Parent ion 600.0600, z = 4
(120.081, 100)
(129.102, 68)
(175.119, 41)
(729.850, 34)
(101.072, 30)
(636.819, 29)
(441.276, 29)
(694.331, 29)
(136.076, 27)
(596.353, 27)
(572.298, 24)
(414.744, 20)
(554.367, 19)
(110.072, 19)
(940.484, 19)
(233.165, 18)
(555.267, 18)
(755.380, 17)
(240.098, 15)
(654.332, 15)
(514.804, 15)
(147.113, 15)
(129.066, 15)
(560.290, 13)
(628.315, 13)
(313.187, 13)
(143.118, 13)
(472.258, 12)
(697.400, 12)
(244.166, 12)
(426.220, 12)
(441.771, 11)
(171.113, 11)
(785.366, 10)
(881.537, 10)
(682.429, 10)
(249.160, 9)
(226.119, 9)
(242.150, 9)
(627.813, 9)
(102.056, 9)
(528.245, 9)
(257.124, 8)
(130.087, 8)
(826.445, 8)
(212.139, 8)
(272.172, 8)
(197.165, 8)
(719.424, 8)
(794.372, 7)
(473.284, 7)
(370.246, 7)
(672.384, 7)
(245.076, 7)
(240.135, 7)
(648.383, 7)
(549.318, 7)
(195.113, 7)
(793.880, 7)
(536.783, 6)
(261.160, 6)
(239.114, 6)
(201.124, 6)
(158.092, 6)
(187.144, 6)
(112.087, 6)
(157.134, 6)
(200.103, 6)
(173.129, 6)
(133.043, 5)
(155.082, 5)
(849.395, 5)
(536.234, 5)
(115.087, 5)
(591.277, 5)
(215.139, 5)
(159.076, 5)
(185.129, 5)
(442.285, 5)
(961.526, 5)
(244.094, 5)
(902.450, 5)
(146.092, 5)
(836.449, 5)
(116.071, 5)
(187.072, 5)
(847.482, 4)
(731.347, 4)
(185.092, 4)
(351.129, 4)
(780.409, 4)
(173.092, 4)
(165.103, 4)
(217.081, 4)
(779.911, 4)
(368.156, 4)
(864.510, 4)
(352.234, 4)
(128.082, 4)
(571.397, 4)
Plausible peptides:
#1 KIQALQQQ(deam)ADEAEDRAQGLQR, low, 40%
#2 KIQALQQ(deam)QADEAEDRAQGLQR, low, 40%
#3 KIQALQQQADEAEDRAQGLQR via the M+1 peak, very low, 15%
Organism: Homo sapiens
Assignments, taking the likeliest candidate: y1 at 175.119, y4 at 473.284, y6 at 672.384, y7++ at 414.744, y8++ at 472.258, y9++ at 536.783, y10++ at 572.298, y11++ at 636.819, y12++ at 694.331, y13++ at 729.850, y14++ at 794.372, b3 at 370.246, b5 at 554.367, b6 at 682.429, b11++ at 627.813, b14++ at 785.366, y1-NH3 at 158.092, y15-H2O++ at 849.395, b3-H2O at 352.234, b4-H2O++ at 212.139, b12-H2O++ at 654.332, int. AQG at 257.124, int. IQA at 313.187, Imm-Q at 101.072, Imm-E at 102.056, Imm-R-NH3 at 112.087, b11++ 13C at 628.315

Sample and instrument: The sample analysed here came from Homo sapiens. Recorded for this sample: material: peripheral blood mononuclear cells; treatment: untreated control; extract: nuclear proteins; method: Q Exactive LC-MS/MS. Digest: trypsin. Peptides were fragmented with HCD.